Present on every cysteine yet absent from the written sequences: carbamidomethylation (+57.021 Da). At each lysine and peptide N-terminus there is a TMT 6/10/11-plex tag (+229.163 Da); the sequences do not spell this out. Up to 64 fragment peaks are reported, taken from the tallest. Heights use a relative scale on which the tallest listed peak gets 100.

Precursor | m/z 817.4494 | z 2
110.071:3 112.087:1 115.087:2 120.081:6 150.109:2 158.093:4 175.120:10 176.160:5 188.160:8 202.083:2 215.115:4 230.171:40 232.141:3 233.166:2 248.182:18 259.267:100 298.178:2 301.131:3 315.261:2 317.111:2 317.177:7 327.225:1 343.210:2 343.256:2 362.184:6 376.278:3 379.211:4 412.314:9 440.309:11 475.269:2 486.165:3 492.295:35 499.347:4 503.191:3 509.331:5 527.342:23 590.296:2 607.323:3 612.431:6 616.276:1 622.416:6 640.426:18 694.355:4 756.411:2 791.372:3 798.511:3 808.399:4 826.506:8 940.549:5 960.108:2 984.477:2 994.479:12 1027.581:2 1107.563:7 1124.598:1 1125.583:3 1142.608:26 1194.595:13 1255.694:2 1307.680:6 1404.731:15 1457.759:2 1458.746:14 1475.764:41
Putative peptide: PLSIWNSDIFGR
Confidence: 99%
PTMs: only the fixed ones; Elemental formula: C73[13C]4H117N18[15N]O20; Calculated monoisotopic mass: 1632.8827 Da; Bonds covered: 11 of 11; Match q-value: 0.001; Taxon: Bacillus subtilis; Observed mass: 1632.884 Da
Interpreted peaks:
110.071 3 ?
112.087 1 immonium R-NH3
115.087 2 ?
120.081 6 immonium F
150.109 2 ?
158.093 4 y(1)-NH3
175.120 10 y(1)
176.160 5 ?
188.160 8 ?
202.083 2 internal NS
215.115 4 y(2)-NH3
230.171 40 tag ion
232.141 3 y(2)
233.166 2 ?
248.182 18 ?
259.267 100 ?
298.178 2 ?
301.131 3 internal WN
315.261 2 ?
317.111 2 internal NSD
317.177 7 ?
327.225 1 b(1)
343.210 2 ?
343.256 2 ?
362.184 6 y(3)-NH3
376.278 3 ?
379.211 4 y(3)
412.314 9 a(2)
440.309 11 b(2)
475.269 2 y(4)-NH3
486.165 3 ?
492.295 35 y(4)
499.347 4 a(3)
503.191 3 internal WNSD
509.331 5 b(3)-H2O
527.342 23 b(3)
590.296 2 y(5)-NH3
607.323 3 y(5)
612.431 6 a(4)
616.276 1 ?
622.416 6 b(4)-H2O
640.426 18 b(4)
694.355 4 y(6)
756.411 2 ?
791.372 3 y(7)-NH3
798.511 3 a(5)
808.399 4 y(7)
826.506 8 b(5)
940.549 5 b(6)
960.108 2 ?
984.477 2 ?
994.479 12 y(8)
1027.581 2 b(7)
1107.563 7 y(9)
1124.598 1 b(8)-H2O
1125.583 3 b(8)-NH3
1142.608 26 b(8)
1194.595 13 y(10)
1255.694 2 b(9)
1307.680 6 y(11)
1404.731 15 ?
1457.759 2 ?
1458.746 14 ?
1475.764 41 ?

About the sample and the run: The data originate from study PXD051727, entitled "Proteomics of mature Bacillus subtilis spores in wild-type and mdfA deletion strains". The material is from Bacillus subtilis PY79. The sample was digested using trypsin. Acquired on Orbitrap Fusion.